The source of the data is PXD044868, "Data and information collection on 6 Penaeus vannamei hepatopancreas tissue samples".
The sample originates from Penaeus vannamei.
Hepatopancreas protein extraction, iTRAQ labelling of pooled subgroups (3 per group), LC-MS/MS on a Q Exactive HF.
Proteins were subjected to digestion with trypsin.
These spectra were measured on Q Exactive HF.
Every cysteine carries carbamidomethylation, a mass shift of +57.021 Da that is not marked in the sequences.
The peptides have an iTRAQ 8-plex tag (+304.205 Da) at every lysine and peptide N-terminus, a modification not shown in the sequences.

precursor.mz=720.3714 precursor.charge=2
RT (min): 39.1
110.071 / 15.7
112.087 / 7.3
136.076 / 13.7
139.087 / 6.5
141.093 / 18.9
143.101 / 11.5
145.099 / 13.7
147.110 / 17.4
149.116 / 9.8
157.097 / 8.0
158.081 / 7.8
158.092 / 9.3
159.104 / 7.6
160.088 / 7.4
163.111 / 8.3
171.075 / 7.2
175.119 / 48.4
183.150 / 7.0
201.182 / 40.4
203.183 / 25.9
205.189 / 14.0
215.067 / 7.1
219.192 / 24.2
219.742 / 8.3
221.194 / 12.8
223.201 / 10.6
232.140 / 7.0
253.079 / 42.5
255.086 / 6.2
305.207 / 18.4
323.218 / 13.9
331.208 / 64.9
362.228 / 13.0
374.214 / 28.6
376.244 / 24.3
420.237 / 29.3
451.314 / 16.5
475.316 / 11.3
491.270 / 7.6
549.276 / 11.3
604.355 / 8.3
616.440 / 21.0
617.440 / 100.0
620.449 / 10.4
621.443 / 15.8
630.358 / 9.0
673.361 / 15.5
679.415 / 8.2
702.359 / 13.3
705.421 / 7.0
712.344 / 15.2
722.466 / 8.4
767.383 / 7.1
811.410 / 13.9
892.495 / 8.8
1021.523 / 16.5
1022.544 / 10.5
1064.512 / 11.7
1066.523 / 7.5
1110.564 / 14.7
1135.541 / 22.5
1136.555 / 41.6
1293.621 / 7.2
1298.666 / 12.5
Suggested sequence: AFEDALDAQR [toss-up, 40%]
Neutral mass: 1438.728 Da
Assignments: Imm-R-NH3 = 112.087 | y1-NH3+ = 158.092 | y1+ = 175.119 | y3+ = 374.214 | b1+ = 376.244 | y6+ = 673.361 | b4+ = 767.383 | y9+ = 1064.512 | b7+ = 1066.523